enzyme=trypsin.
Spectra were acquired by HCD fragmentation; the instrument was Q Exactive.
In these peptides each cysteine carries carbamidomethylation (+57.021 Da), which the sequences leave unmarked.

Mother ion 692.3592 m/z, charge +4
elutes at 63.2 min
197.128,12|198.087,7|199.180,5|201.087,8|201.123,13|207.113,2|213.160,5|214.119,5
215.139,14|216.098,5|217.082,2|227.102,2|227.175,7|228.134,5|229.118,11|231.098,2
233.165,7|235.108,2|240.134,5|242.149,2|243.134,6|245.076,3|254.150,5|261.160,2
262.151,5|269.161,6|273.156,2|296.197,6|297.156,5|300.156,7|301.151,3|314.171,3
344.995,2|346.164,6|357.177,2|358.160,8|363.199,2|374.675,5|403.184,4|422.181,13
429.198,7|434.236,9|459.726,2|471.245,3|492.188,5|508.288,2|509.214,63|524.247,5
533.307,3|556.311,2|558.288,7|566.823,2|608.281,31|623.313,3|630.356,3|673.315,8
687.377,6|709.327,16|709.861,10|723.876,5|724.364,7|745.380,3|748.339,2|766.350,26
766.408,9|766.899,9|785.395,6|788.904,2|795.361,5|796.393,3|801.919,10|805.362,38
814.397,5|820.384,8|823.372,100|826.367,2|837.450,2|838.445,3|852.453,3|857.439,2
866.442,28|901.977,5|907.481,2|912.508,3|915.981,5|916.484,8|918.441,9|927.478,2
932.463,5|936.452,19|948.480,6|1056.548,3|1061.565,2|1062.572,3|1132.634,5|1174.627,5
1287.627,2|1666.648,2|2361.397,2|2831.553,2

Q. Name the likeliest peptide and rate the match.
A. GVGSKEN(deam)FKLLEDLAEVLGGTVSCSR
ID confidence: near certain, 99%
Close rivals: nothing close

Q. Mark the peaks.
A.
262.151	y2
422.181	y3
509.214	y4
608.281	y5
709.327	y6
766.350	y7
823.372	y8
936.452	y9
214.119	b3
301.151	b4
558.288	b6
673.315	b7
820.384	b8
948.480	b9
1061.565	b10
709.861	b13^2
766.408	b14^2
801.919	b15^2
866.442	b16^2
915.981	b17^2
492.188	y4-NH3
346.164	y6-H2O^2
748.339	y7-H2O
374.675	y7-H2O^2
805.362	y8-H2O
403.184	y8-H2O^2
918.441	y9-H2O
459.726	y9-H2O^2
857.439	b16-H2O^2
273.156	a4
198.087	GGT-H2O internal
199.180	LL-CO internal
201.087	AE internal
201.123	TV internal
213.160	VL internal
215.139	LE-CO internal
216.098	GGT internal
217.082	EN(deam)-CO internal
227.175	LL internal
228.134	LGG internal
229.118	DL internal
243.134	LE internal
245.076	EN(deam) internal
300.156	DLA internal
314.171	LAE internal
358.160	LED internal
429.198	EDLA internal
471.245	LLED internal
916.484	b17^2 isotope
1062.572	b10 isotope

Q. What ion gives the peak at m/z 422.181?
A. What appears at m/z 422.181 is y3, namely the last 3 residues (CSR), charge 1+.

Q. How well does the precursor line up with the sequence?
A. Theoretical m/z = 692.3549, thus error = +6.2 ppm.